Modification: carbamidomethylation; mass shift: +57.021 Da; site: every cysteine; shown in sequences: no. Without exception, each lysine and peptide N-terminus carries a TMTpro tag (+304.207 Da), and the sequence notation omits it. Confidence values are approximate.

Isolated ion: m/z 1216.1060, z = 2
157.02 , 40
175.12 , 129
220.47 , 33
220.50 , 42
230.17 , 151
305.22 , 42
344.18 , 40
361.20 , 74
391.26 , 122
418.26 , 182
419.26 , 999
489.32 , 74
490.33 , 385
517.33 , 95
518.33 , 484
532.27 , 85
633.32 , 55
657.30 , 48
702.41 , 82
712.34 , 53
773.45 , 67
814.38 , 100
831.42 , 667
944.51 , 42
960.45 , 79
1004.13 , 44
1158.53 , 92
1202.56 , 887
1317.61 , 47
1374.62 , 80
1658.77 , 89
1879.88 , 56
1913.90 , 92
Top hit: NVPSAGGGIGDGGQEPTTGNWR
Conf.: 99%
Calculated mass: 2430.1849 Da | Precursor mass error: +5.2 ppm | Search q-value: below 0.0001 | Protein's organism: Mus musculus | Observed mass: 2430.197 Da | Order taken from the database: P3-S4, G12-Q14, P16-T17, G19-N20
Identified fragments: 175.12 is y1, 305.22 is cleaved tag, 344.18 is y2-NH3, 361.20 is y2, 391.26 is a1, 419.26 is b1, 490.33 is a2, 518.33 is b2, 532.27 is y4, 633.32 is y5, 657.30 is int PTTGNW, 702.41 is b4, 773.45 is b5, 814.38 is y7-NH3, 831.42 is y7, 944.51 is b8, 960.45 is y8, 1202.56 is y11, 1317.61 is y12, 1374.62 is y13, 1658.77 is y17, 1913.90 is y20

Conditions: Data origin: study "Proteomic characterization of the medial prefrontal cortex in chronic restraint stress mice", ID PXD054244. The sample analysed here came from Mus musculus. The sample: material: medial prefrontal cortex. The enzyme used for digestion was trypsin. Spectra from Orbitrap Fusion Lumos.